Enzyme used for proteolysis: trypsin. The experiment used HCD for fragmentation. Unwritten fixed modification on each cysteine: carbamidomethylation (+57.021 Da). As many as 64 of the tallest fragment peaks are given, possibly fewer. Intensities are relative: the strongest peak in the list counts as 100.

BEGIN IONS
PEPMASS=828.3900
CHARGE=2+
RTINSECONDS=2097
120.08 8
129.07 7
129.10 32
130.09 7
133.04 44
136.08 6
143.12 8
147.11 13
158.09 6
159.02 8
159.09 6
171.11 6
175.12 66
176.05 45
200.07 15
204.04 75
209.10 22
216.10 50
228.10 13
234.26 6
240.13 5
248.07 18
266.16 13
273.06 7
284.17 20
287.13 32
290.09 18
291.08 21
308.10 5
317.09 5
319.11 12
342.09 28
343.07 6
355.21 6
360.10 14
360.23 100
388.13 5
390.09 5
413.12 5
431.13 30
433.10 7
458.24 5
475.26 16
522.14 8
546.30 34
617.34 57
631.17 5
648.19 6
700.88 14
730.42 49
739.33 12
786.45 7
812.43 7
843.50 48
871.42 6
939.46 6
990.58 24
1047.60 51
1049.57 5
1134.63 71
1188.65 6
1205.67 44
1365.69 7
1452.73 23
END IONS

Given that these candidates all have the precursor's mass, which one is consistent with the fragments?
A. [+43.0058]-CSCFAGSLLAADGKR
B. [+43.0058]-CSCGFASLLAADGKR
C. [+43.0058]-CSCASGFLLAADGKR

[+43.0058]-CSCASGFLLAADGKR, candidate C. b and y ions matched to peaks: 12 for A, 12 for B and 16 for C.

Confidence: good
Marked peaks: 360.23 [y3], 204.04 [b1], 1134.63 [y11], 175.12 [y1], 617.34 [y6], 1047.60 [y10], 216.10 [int ASG], 730.42 [y7], 843.50 [y8], 176.05 [a1], 1205.67 [y12], 133.04 [imm C(cam)], 546.30 [y5], 990.58 [y9], 1452.73 [y14], 291.08 [b2], 248.07 [int SC], 475.26 [y4], 319.11 [int SCA], 120.08 [imm F], 522.14 [b4], 273.06 [b2-H2O], 1365.69 [y13], 433.10 [b3-H2O], 158.09 [y1-NH3], 648.19 [b6-H2O], 458.24 [y4-NH3]